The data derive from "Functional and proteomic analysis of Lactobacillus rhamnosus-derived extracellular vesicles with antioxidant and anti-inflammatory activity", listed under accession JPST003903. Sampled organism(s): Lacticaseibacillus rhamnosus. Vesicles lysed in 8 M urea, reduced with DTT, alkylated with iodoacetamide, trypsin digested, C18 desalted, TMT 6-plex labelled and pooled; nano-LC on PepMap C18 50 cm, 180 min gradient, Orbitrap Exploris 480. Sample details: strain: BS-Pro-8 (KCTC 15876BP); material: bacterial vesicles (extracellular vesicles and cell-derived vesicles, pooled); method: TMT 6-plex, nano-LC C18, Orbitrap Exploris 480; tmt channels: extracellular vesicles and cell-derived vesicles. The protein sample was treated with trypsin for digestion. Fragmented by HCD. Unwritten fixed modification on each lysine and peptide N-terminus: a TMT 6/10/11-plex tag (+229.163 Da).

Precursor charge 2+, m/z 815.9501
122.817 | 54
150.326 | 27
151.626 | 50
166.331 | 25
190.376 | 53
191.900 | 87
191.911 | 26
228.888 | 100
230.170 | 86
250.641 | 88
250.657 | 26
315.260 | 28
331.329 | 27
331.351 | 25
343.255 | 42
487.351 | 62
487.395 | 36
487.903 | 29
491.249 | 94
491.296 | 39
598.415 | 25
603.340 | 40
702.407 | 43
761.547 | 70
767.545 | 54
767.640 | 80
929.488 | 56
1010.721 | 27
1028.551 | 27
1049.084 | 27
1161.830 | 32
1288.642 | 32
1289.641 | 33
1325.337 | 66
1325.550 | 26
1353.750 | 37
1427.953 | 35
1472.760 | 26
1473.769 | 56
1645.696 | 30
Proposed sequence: IMEVPVGEAMIGR (prob. 0.90)
Modifications: only the fixed ones
Calculated mass: 1629.8785 Da
Error: +4.4 ppm
Matched intensity: 21%
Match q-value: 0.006
Protein match: ATP synthase subunit alpha (atpA, A0AAP8J1P8)
Observed mass: 1629.886 Da
Peak identities: whole tag at 230.170, y9 at 929.488, b4 at 702.407, b1 at 343.255, b3 at 603.340, y12 iso1 at 1289.641, y12 at 1288.642, a1 at 315.260, y10 at 1028.551